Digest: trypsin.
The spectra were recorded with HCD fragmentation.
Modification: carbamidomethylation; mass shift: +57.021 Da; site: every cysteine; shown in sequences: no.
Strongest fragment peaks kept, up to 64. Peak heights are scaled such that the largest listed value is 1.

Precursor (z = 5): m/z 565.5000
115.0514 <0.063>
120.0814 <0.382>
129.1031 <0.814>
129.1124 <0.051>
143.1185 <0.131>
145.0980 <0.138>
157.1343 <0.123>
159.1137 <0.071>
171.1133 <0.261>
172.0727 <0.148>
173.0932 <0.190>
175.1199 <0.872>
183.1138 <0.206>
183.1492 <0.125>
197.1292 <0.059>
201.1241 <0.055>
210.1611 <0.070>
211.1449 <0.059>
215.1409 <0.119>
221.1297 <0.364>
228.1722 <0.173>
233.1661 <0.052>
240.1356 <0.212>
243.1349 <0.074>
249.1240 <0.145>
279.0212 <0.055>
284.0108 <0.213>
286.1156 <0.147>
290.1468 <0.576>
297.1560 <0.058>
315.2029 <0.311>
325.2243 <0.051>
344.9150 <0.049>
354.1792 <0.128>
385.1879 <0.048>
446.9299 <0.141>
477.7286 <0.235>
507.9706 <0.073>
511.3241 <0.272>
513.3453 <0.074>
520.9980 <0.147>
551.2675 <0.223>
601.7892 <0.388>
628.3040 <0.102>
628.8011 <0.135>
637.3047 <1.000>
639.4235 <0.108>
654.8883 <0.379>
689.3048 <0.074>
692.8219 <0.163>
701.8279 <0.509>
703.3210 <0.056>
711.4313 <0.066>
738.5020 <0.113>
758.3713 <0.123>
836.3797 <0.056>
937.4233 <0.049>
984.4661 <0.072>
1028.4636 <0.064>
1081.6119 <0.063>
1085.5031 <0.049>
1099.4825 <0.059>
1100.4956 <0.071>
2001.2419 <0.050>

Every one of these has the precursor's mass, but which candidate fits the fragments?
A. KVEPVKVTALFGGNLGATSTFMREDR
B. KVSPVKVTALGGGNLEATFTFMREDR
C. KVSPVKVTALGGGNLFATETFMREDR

B, namely KVSPVKVTALGGGNLEATFTFMREDR. How many b and y ions does each candidate match? 4 for A, 14 for B and 12 for C.

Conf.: strong
Matched peaks: 115.05 is int GG; 120.08 is imm(F); 143.12 is int LG-CO; 145.10 is int TA-CO; 171.11 is int LG; 172.07 is int GN; 173.09 is int TA; 175.12 is y1+; 183.11 is int VT-H2O; 197.13 is int PV; 201.12 is int VT; 210.16 is b2-H2O+; 211.14 is b2-NH3+; 215.14 is int LE-CO; 221.13 is int TF-CO; 228.17 is b2+; 243.13 is int LE; 249.12 is int TF; 286.12 is int GGGN; 290.15 is y2+; 315.20 is b3+; 325.22 is int PVK; 477.73 is y7++; 511.32 is b5+; 551.27 is y8++; 601.79 is y9++; 628.30 is y10-H2O++; 628.80 is y10-NH3++; 637.30 is y10++; 639.42 is b6+; 654.89 is b14++; 689.30 is y5-NH3+; 692.82 is y11-H2O++; 701.83 is y11++; 711.43 is b15++; 758.37 is y12++; 836.38 is y6-NH3+; 937.42 is y7-NH3+; 984.47 is y18-NH3++